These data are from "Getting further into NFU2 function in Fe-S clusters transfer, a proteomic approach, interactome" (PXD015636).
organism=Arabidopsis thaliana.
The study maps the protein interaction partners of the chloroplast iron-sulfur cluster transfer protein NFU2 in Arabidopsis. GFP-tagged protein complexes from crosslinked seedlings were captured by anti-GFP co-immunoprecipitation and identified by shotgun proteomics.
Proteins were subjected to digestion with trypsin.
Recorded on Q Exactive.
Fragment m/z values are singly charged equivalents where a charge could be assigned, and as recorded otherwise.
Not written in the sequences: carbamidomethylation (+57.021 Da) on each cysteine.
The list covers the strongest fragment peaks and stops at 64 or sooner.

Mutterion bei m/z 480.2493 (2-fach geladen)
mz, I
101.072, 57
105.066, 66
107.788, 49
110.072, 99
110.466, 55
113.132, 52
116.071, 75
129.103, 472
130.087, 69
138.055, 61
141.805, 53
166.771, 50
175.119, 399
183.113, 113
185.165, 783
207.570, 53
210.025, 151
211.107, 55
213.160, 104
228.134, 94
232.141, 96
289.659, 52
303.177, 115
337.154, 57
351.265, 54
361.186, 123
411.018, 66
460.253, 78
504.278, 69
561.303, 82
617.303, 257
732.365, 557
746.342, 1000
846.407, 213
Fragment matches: 175.12 -> y1+ +R; 232.14 -> y2+ +G; 361.19 -> y3+ +E; 460.25 -> y4+ +V; 561.30 -> y5+ +T; 732.37 -> y7+ +GN; 846.41 -> y8+ +N; 228.13 -> b2+ +LN; 211.11 -> b2-NH3+
Call: LNGNTVEGR
P(correct): 0.99
Calculated monoisotopic mass: 958.4832 Da; Error: +0.9 ppm; Explained intensity: 30%; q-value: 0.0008; Observed mass: 958.484 Da